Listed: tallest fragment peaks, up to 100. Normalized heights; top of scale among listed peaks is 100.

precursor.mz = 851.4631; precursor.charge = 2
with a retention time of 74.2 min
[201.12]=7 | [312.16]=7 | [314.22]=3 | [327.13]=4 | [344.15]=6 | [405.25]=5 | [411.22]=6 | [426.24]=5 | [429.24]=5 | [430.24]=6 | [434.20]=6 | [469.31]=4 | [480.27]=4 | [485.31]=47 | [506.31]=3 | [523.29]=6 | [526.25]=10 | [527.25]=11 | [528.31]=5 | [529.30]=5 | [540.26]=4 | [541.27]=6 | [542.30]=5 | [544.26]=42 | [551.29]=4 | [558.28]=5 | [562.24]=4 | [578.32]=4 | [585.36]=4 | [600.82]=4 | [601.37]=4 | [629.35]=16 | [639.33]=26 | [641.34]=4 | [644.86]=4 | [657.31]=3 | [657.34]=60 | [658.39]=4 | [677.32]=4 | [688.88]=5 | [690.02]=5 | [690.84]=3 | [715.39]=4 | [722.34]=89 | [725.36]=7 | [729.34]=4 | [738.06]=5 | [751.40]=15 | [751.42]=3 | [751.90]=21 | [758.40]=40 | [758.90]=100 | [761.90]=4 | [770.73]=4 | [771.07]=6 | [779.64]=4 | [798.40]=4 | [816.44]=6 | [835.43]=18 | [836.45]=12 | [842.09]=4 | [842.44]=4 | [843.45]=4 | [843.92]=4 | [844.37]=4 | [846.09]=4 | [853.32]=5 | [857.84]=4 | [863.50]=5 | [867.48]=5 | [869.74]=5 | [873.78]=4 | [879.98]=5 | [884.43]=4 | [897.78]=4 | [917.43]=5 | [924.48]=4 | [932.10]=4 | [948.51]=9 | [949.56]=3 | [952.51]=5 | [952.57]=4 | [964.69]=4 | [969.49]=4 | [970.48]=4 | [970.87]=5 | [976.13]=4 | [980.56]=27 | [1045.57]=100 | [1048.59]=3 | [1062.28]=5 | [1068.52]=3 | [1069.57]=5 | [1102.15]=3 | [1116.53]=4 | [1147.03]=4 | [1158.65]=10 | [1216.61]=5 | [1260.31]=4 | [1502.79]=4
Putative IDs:
* TVVEDLPLLPFSESR - 90%
Mods: none
Elemental formula: C77H124N18O25
Calculated mass: 1700.8985 Da
Share of listed intensity explained: 48%
Cleavages seen: 7 of 14
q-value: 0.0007
Order not fixed by the main ion series: T1-V2, V3-E4, P10-R15
What each peak is:
b2 201.12
VED internal 344.15
b4-H2O 411.22
b4 429.24
y9++ 523.29
b5-H2O 526.25
b5 544.26
a6 629.35
b6-H2O 639.33
b6 657.34
y6 722.34
y13++ 751.40
y13++ 13C 751.90
y7 835.43
parent-H2O++ 842.44
b8 867.48
y8 948.51
a9 952.57
b9 980.56
y9 1045.57
y10 1158.65

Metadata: Species of origin: Bos taurus. The sample: material: feces; setting: rewilded free-ranging herd, forest and coastal foraging; extract: microbial cell protein, in-gel tryptic digest. The enzyme used for digestion was trypsin. Instrument used: timsTOF Pro.